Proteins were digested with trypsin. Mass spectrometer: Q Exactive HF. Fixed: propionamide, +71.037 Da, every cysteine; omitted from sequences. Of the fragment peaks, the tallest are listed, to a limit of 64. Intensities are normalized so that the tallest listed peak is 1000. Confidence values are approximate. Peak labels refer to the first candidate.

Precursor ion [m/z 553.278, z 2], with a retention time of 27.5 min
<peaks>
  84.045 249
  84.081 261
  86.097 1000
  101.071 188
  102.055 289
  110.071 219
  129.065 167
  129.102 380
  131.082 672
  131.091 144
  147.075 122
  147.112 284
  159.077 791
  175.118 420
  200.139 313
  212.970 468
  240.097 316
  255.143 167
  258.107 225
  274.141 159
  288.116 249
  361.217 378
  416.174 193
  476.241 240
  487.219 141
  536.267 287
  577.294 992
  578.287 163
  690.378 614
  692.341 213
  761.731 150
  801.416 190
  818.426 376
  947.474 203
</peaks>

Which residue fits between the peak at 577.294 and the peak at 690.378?
The spacing comes out at 113.084. That corresponds to leucine or isoleucine (L/I), residue mass 113.084.

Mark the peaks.
175.118 [y1 +R], 361.217 [y3 +SV], 476.241 [y4 +D], 577.294 [y5 +T], 690.378 [y6 +I], 818.426 [y7 +Q], 947.474 [y8 +E], 159.077 [b2 +SA], 288.116 [b3 +E], 416.174 [b4 +Q], 801.416 [y7-NH3], 131.082 [a2], 240.097 [internal EQ-H2O], 258.107 [internal EQ], 84.045 [immonium E-H2O], 86.097 [immonium L/I], 101.071 [immonium Q], 102.055 [immonium E]

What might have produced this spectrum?
* SAEQITDSVR, high

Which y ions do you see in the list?
y1, y3, y4, y5, y6, y7 and y8.